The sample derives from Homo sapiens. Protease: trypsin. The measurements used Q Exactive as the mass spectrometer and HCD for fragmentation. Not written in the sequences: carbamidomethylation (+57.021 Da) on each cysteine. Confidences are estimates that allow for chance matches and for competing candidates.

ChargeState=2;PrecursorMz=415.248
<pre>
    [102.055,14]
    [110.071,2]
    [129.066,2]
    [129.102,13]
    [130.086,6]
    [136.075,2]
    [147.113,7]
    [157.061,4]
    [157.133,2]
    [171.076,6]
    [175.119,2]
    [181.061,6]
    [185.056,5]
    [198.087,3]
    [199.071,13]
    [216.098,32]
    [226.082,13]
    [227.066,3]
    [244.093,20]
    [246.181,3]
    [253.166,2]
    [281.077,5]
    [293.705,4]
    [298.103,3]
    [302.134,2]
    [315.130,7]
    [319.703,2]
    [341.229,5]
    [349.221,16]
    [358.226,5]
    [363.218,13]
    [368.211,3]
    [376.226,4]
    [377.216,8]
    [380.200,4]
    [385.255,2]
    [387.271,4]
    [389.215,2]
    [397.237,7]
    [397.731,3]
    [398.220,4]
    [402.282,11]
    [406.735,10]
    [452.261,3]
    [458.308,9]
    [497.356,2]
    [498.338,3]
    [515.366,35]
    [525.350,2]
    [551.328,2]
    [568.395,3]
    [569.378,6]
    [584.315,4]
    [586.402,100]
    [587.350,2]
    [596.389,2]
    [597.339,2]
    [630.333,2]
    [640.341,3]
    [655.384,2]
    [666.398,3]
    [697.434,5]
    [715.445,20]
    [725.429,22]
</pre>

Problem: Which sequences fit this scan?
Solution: NEALRVK
Reliability: 0.99
Lower-ranked matches: none in contention

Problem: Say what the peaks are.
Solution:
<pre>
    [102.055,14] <imm. E>
    [110.071,2] <?>
    [129.066,2] <?>
    [129.102,13] <y1-H2O>
    [130.086,6] <y1-NH3>
    [136.075,2] <?>
    [147.113,7] <y1>
    [157.061,4] <?>
    [157.133,2] <?>
    [171.076,6] <?>
    [175.119,2] <?>
    [181.061,6] <?>
    [185.056,5] <?>
    [198.087,3] <?>
    [199.071,13] <?>
    [216.098,32] <a2>
    [226.082,13] <b2-H2O>
    [227.066,3] <b2-NH3>
    [244.093,20] <b2>
    [246.181,3] <y2>
    [253.166,2] <?>
    [281.077,5] <?>
    [293.705,4] <y5 2+>
    [298.103,3] <b3-NH3>
    [302.134,2] <?>
    [315.130,7] <b3>
    [319.703,2] <?>
    [341.229,5] <internal ALR>
    [349.221,16] <y6-H2O 2+>
    [358.226,5] <y6 2+>
    [363.218,13] <?>
    [368.211,3] <?>
    [376.226,4] <?>
    [377.216,8] <?>
    [380.200,4] <?>
    [385.255,2] <y3-NH3>
    [387.271,4] <?>
    [389.215,2] <?>
    [397.237,7] <?>
    [397.731,3] <?>
    [398.220,4] <?>
    [402.282,11] <y3>
    [406.735,10] <p-NH3 2+>
    [452.261,3] <?>
    [458.308,9] <?>
    [497.356,2] <y4-H2O>
    [498.338,3] <y4-NH3>
    [515.366,35] <y4>
    [525.350,2] <?>
    [551.328,2] <?>
    [568.395,3] <?>
    [569.378,6] <y5-NH3>
    [584.315,4] <b5>
    [586.402,100] <y5>
    [587.350,2] <?>
    [596.389,2] <?>
    [597.339,2] <?>
    [630.333,2] <?>
    [640.341,3] <?>
    [655.384,2] <?>
    [666.398,3] <?>
    [697.434,5] <y6-H2O>
    [715.445,20] <y6>
    [725.429,22] <?>
</pre>

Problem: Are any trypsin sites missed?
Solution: It contains 1, located after R5.

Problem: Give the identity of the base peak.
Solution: m/z 586.402, ion y5, the last 5 residues (ALRVK), charge 1+.